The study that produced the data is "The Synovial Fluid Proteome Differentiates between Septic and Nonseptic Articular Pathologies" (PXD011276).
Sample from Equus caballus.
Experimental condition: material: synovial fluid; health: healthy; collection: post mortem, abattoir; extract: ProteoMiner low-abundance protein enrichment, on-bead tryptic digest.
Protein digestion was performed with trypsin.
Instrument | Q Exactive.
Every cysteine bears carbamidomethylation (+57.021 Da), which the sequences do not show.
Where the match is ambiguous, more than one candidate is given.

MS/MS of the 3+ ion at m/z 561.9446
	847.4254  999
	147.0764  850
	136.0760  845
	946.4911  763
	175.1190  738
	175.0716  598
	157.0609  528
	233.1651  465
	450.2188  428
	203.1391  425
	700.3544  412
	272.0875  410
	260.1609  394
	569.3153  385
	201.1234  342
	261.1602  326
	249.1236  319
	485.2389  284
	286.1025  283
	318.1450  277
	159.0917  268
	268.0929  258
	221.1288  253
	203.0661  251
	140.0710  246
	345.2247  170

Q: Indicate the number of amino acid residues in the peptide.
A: 15 residues.

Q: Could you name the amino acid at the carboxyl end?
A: Arginine, symbol R.

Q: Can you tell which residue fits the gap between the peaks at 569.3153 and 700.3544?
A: A residue mass of 131.0405, that of methionine (M), matches the observed gap of 131.0391.

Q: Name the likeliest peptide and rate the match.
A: SSDSTFLVFMSHGIR (0.99)

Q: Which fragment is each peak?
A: a2 (147.0764) | b2-H2O (157.0609) | b2 (175.0716) | y1 (175.1190) | SD internal (203.0661) | TF-CO internal (221.1288) | FL-CO internal (233.1651) | TF internal (249.1236) | FL internal (261.1602) | b3-H2O (272.0875) | y3 (345.2247) | y5 (569.3153) | y6 (700.3544) | y7 (847.4254) | y8 (946.4911)

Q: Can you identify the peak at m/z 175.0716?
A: The ion at m/z 175.0716 is b2, corresponding to the first 2 residues (SS), charge 1+.

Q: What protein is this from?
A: Caspase-1 (CASP1, Q9TV13), residues 227 to 241.